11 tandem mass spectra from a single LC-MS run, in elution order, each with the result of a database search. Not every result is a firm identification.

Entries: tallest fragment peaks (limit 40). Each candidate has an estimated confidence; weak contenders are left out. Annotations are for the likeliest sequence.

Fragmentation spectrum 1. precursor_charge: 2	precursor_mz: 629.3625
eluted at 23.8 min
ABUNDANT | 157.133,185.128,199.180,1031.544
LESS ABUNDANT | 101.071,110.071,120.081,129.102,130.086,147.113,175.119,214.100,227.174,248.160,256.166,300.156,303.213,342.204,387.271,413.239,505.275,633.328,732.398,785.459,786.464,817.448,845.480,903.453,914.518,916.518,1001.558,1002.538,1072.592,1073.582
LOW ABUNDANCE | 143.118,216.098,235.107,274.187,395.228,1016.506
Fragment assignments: 185.13 = b2 | 157.13 = a2 | 175.12 = y1 | 786.46 = y7 iso1 | 785.46 = y7 | 101.07 = immonium Q | 256.17 = b3 | 387.27 = y3 | 274.19 = y2
Assignment: ALASQGNQVLVR with an M+2 precursor, fairly high, 90%
Chemical formula: C53H94N18O17
Share of listed intensity explained: 28%
Protein match: Importin N-terminal domain-containing protein (PCOR1329_LOCUS41982, A0ABN9TSR2)
Probable co-eluting peptide: LLDAVTAVDGRK (2+, m/z 629.36): 147.11 = y1 | 227.17 = b2 | 303.21 = y2 | 342.20 = b3 | 413.24 = b4 | 845.48 = y8 | 916.52 = y9 | 1031.54 = y10

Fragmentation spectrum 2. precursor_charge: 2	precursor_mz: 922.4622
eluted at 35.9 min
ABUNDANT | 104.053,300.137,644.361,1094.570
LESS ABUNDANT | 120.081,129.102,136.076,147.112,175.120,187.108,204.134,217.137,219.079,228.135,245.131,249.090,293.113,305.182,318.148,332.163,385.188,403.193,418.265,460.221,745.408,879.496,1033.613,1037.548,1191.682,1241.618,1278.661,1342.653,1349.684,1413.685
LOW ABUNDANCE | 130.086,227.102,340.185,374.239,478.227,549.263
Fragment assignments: 644.36 = y6 | 300.14 = b3-18 | 104.05 = immonium M | 305.18 = y3 | 204.13 = y2 | 318.15 = b3 | 136.08 = immonium Y | 332.16 = int SML | 418.27 = y4 | 745.41 = y7 | 129.10 = y1-18 | 1342.65 = y12 | 187.11 = b2 | 147.11 = y1 | 1413.69 = y13 | 1241.62 = y11 | 219.08 = int SM | 217.14 = int ML-28 | 245.13 = int ML | 130.09 = y1-17 | 227.10 = int PE | 340.19 = int PEI
Assignment: VSMLATM(+31.99)GYITPEITGK, low, 45%; VSMLATM(+31.99)GYITPELTGK, low, 45%

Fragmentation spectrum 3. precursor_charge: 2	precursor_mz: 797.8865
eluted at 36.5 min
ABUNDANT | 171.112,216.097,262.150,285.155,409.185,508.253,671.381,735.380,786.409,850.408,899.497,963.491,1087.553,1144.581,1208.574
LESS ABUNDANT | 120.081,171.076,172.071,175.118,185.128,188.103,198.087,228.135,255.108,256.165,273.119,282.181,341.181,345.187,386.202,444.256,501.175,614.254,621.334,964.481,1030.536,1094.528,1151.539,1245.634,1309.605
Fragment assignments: 850.41 = y7 | 1144.58 = y11-64 | 963.49 = y8 | 508.25 = y4 | 899.50 = y8-64 | 786.41 = y7-64 | 216.10 = int NT | 1087.55 = y10-64 | 409.19 = y3 | 1208.57 = y11 | 285.16 = b3 | 735.38 = y6 | 671.38 = y6-64 | 171.11 = b2 | 262.15 = y2 | 175.12 = y1 | 444.26 = y4-64 | 614.25 = b7-17 | 1094.53 = y9 | 345.19 = y3-64 | 273.12 = int GNT | 188.10 = int NT-28 | 172.07 = int GN | 621.33 = y5 | 1030.54 = y9-64 | 198.09 = int NT-18 | 255.11 = int GNT-18 | 386.20 = b4 | 228.14 = int NI
Assignment: IGNTGGMLDNIVM(+15.99)SR with an M+1 precursor, fairly high, 90%
Chemical formula: C64H112N20O23S2
Share of listed intensity explained: 83%

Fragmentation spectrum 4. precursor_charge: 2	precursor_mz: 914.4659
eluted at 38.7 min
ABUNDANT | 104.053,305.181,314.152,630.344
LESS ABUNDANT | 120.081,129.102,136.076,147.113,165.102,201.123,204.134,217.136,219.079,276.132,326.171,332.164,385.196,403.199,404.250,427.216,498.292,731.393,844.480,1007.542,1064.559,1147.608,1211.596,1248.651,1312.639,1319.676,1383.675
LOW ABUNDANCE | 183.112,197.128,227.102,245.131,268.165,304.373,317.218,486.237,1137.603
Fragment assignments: 630.34 = y6 | 314.15 = b3-18 | 305.18 = y3 | 104.05 = immonium M | 731.39 = y7 | 332.16 = b3 | 1064.56 = y10 | 204.13 = y2 | 403.20 = int SMLA | 844.48 = y8 | 129.10 = y1-18 | 201.12 = b2 | 404.25 = y4 | 147.11 = y1 | 1312.64 = y12 | 1383.68 = y13 | 1211.60 = y11 | 219.08 = int SM | 1248.65 = y12-64 | 1007.54 = y9 | 217.14 = int ML-28 | 427.22 = int TPEV | 136.08 = immonium Y | 1319.68 = y13-64 | 326.17 = int PEV | 227.10 = int PE | 245.13 = int ML | 183.11 = b2-18
Assignment: ISMLATM(+15.99)GYITPEVTGK, medium, 75%

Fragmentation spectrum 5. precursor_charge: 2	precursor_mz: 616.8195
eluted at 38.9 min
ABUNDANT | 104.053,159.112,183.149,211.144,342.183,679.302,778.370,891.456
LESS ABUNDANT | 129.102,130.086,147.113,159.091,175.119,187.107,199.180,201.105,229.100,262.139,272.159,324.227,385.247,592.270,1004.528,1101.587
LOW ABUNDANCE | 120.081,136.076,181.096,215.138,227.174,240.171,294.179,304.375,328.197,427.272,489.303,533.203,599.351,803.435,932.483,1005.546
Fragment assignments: 342.18 = b3 | 778.37 = y7 | 104.05 = immonium M | 211.14 = int PL | 891.46 = y8 | 183.15 = int PL-28 | 159.11 = int VS-28 | 679.30 = y6 | 1004.53 = y9 | 324.23 = int PLI | 147.11 = y1 | 129.10 = y1-18 | 201.11 = a2 | 592.27 = y5 | 159.09 = immonium W | 262.14 = y2 | 199.18 = int LI-28 | 187.11 = int VS | 229.10 = b2 | 1101.59 = y10 | 130.09 = y1-17 | 227.17 = int LI
Assignment: MPLIVSAGW(+15.99)DK, medium, 70%

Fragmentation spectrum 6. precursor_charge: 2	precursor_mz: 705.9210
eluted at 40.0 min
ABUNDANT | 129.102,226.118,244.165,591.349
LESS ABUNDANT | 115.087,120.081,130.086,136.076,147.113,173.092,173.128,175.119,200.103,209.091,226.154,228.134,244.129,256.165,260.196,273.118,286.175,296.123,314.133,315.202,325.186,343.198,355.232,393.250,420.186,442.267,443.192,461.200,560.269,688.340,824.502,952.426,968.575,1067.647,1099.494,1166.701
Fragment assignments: 244.17 = y2 | 129.10 = y1-18 | 226.12 = b2-18 | 343.20 = b3 | 147.11 = y1 | 244.13 = b2 | 325.19 = b3-18 | 968.58 = y9 | 1067.65 = y10 | 256.17 = int VVG | 226.15 = y2-18 | 442.27 = b4 | 130.09 = y1-17 | 228.13 = int LN | 315.20 = a3 | 355.23 = int VVGV
Assignment: DKVVGVLLNLDPK with an M+1 precursor, fairly high, 90%
Chemical formula: C64H112N16O19
Share of listed intensity explained: 56%
Protein match: B30.2/SPRY domain-containing protein (PCOR1329_LOCUS41587, A0ABN9TRU7)

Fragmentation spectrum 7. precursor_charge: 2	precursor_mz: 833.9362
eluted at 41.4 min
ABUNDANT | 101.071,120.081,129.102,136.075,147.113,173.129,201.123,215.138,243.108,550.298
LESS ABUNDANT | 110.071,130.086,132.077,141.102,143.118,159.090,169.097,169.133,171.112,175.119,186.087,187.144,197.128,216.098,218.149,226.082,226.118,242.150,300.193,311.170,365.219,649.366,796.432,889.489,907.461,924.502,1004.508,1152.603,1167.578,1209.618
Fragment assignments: 550.30 = y5 | 201.12 = y2-17 | 129.10 = y1-18 | 120.08 = immonium F | 147.11 = y1 | 215.14 = b2 | 101.07 = immonium Q | 243.11 = int NQ | 649.37 = y6 | 796.43 = y7 | 187.14 = a2 | 1209.62 = y11 | 130.09 = y1-17 | 365.22 = y3 | 197.13 = b2-18 | 218.15 = y2 | 907.46 = y8-17 | 186.09 = int QG | 216.10 = int TN | 1152.60 = y10 | 311.17 = b3-18 | 242.15 = int LQ
Assignment: LTNQGN(+0.98)LQFVGQFAK with an M+1 precursor, fairly high, 90%
Chemical formula: C75H116N20O23
Share of listed intensity explained: 62%
Protein match: GTP-binding nuclear protein (PCOR1329_LOCUS83399, A0ABN9YB24)

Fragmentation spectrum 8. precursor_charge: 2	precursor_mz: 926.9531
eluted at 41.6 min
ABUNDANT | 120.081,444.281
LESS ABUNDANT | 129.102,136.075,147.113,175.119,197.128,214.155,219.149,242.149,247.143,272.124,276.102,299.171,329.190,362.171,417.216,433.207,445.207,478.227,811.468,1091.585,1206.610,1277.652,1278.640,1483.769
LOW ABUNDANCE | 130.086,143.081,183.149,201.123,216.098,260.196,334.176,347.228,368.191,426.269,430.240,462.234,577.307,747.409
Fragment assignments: 444.28 = y4 | 120.08 = immonium F | 811.47 = y8 | 219.15 = a2 | 362.17 = b3 | 129.10 = y1-18 | 147.11 = y1 | 247.14 = b2 | 197.13 = int VP | 433.21 = b4 | 260.20 = y2 | 201.12 = int SL | 130.09 = y1-17 | 334.18 = a3 | 426.27 = y4-18 | 368.19 = int PNGV | 347.23 = y3
Assignment: FVDAMDTM(+15.99)IPNGVPSLK with an M+2 precursor, low, 60%; FVDAM(+15.99)DTMIPNGVPSLK with an M+2 precursor, very low, 35%

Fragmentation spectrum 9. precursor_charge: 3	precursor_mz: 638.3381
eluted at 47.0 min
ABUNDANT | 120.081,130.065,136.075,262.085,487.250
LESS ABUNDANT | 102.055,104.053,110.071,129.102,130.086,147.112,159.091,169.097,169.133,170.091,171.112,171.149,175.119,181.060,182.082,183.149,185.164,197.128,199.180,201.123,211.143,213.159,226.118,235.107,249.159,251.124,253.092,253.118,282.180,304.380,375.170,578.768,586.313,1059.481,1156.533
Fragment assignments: 487.25 = y4 | 136.08 = immonium Y | 262.09 = b2 | 129.10 = y1-18 | 110.07 = immonium H | 147.11 = y1 | 282.18 = int PLA | 130.09 = y1-17 | 104.05 = immonium M | 375.17 = b3 | 102.06 = immonium E
Assignment: NM(+15.99)LYPLALELHIPQDK with an M+2 precursor, low, 45%

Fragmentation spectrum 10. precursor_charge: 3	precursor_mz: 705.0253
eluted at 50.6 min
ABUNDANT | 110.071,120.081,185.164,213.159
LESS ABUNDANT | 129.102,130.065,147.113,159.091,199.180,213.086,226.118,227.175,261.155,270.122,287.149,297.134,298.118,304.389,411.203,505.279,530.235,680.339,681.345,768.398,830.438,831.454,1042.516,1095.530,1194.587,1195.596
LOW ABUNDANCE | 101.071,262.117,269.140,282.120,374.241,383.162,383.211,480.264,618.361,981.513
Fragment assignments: 110.07 = immonium H | 120.08 = immonium F | 129.10 = y1-18 | 830.44 = y7 | 1042.52 = y9 | 261.16 = y2 | 287.15 = a2 | 159.09 = immonium W | 147.11 = y1 | 681.35 = b12-18^2+ | 411.20 = b3-17 | 297.13 = b2-18 | 505.28 = y4 | 768.40 = b7-18 | 298.12 = b2-17 | 199.18 = int LL-28 | 213.09 = int PD | 227.18 = int LL | 618.36 = y5 | 282.12 = int SGH | 374.24 = y3 | 101.07 = a1
Assignment: QWLLTSGHFPDPDIMLNK with an M+1 precursor, fairly high, 90%
Chemical formula: C97H146N24O27S
Share of listed intensity explained: 59%
Protein match: phosphoribosylaminoimidazolesuccinocarboxamide synthase (PCOR1329_LOCUS62623, A0ABN9W398)

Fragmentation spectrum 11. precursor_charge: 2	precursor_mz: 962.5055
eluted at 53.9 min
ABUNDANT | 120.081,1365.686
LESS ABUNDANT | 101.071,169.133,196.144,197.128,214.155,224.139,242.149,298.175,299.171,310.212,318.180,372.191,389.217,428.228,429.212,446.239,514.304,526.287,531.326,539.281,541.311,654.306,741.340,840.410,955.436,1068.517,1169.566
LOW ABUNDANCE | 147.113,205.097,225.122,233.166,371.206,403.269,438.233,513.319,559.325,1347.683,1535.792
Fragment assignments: no assignments
Assignment: not identified

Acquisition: In terms of species, the sample is from Prorocentrum donghaiense. Trypsin digestion, Strata-X C18 desalting, high-pH reversed-phase fractionation into 10 fractions, each analysed twice by nano-LC-MS/MS on a Q Exactive HF, data-dependent top-30 acquisition, label-free. Experimental condition: material: cells (field phytoplankton); setting: coastal sea, dinoflagellate bloom area; extract: tryptic peptides, high-pH reversed-phase fraction. Protease used: trypsin. Instrument used: Q Exactive HF. Fragmentation used: HCD.